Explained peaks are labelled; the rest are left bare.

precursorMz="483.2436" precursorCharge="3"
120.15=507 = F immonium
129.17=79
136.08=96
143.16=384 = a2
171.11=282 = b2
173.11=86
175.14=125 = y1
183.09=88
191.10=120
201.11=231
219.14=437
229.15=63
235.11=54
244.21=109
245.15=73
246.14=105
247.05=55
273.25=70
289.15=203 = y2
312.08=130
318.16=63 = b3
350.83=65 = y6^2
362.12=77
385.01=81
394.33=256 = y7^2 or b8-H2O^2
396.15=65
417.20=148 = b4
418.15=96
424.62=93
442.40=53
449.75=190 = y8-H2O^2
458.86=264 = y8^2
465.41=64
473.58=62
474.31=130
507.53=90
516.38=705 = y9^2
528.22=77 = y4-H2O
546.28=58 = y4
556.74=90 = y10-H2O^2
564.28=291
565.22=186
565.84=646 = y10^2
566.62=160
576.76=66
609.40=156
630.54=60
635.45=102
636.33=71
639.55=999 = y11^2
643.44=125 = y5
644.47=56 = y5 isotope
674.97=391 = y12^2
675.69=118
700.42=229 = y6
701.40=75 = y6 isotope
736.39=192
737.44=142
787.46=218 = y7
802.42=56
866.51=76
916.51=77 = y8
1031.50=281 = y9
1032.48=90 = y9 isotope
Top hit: VAFVDESGPKENR (confidence 99%)
Modifications: none; Elemental formula: C62H98N18O22; Calculated mass: 1446.7103 Da; Precursor mass error: -0.9 ppm; Backbone bonds with an ion: 11 of 12; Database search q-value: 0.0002; From protein: Tol-Pal system protein TolB (tolB, A0AAX3WHL1); Protein positions: 176-188; Taxon: Methylorubrum extorquens; Observed mass: 1446.709 Da; Order not shown by the fragments: K10-E11

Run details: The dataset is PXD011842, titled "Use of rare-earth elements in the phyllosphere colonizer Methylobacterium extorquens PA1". The specimen is from Methylorubrum extorquens PA1. Sample conditions: strain: PA1; material: bacterial cells. The sample was digested using trypsin. Instrument: Orbitrap Fusion (fragmentation by HCD). Fragments were measured at unit resolution, so match them within 0.5 m/z.